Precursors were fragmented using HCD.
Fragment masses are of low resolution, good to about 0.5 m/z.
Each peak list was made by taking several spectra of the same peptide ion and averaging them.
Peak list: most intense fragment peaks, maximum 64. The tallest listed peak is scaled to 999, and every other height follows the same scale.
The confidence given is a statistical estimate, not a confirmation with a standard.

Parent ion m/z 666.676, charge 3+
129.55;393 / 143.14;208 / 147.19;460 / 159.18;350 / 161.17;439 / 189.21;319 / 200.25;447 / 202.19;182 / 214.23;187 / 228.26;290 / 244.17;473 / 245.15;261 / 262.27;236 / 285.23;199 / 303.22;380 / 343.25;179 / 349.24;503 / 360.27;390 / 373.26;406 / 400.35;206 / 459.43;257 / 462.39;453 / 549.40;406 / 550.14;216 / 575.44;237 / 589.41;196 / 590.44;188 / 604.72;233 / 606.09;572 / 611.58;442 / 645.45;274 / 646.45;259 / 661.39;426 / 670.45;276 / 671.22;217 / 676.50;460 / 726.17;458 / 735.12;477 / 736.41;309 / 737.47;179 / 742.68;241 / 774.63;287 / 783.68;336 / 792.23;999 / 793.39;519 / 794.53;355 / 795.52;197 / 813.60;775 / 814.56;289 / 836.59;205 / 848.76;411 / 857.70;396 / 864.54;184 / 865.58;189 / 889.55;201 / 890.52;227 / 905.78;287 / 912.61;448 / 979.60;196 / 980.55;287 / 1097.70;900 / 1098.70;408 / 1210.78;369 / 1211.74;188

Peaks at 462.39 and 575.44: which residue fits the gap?
The gap comes to 113.05. The residue that fits is leucine or isoleucine (L/I), residue mass 113.08.

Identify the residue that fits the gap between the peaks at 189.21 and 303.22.
A gap of 114.01 fits asparagine (N), residue mass 114.04.

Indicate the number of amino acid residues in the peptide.
Its length is 18 residues.

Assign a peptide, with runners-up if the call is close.
TSNLNEELGQVHTILSDK (almost certain, 99%)

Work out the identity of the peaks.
{"792.23": "y14^2", "1097.70": "y10", "813.60": "y7", "606.09": "y11^2", "349.24": "y3", "735.12": "y13^2", "147.19": "y1", "676.50": "y6", "462.39": "y4", "912.61": "y8", "161.17": "a2", "848.76": "y15^2", "1098.70": "y10+i", "549.40": "y10^2", "303.22": "b3", "1210.78": "y11", "189.21": "b2", "814.56": "y7+i", "905.78": "y16^2", "670.45": "y12^2", "575.44": "y5", "262.27": "y2", "285.23": "b3-H2O", "1211.74": "y11+i"}

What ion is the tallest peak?
m/z 792.23 is identified as y14^2, representing the last 14 residues (NEELGQVHTILSDK), charge 2+.

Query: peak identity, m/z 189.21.
You are looking at b2 at m/z 189.21, which corresponds to the first 2 residues (TS), charge 1+.

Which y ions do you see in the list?
y1, y2, y3, y4, y5, y6, y7, y8, y10, y11, y12, y13, y14, y15 and y16.

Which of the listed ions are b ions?
b2 and b3.